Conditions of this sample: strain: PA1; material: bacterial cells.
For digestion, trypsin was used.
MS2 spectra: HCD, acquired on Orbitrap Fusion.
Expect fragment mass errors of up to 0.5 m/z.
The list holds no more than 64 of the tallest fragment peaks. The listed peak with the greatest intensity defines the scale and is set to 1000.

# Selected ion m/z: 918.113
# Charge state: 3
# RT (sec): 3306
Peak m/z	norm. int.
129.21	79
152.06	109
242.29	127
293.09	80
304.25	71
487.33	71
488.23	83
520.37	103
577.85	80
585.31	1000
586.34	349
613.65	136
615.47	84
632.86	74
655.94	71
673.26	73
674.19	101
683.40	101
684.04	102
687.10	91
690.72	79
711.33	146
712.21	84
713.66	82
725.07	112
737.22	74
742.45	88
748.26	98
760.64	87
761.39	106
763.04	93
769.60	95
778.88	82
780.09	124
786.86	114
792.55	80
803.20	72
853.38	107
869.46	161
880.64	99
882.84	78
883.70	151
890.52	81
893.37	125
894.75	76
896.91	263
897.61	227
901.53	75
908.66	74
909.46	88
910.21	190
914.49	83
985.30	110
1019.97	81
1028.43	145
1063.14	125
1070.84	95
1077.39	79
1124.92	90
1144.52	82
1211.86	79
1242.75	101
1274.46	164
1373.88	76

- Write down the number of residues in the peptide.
  The peptide has 28 residues.

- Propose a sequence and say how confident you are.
  #1 DGAKDGTMSEAPVAGPGSNIQALPPSER (very high, 99%)

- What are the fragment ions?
  293.09 -> y5^2 | 304.25 -> y2 | 487.33 -> b5 | 488.23 -> y4 | 585.31 -> y5 | 586.34 -> y5 M+1 | 683.40 -> y13^2 | 748.26 -> a8 | 769.60 -> y7 | 897.61 -> y8 | 1028.43 -> b22^2 | 1211.86 -> y11

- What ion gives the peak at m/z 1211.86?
  Ion y11 is the peak at m/z 1211.86: the last 11 residues (SNIQALPPSER), charge 1+.

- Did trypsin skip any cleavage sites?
  1: after K4.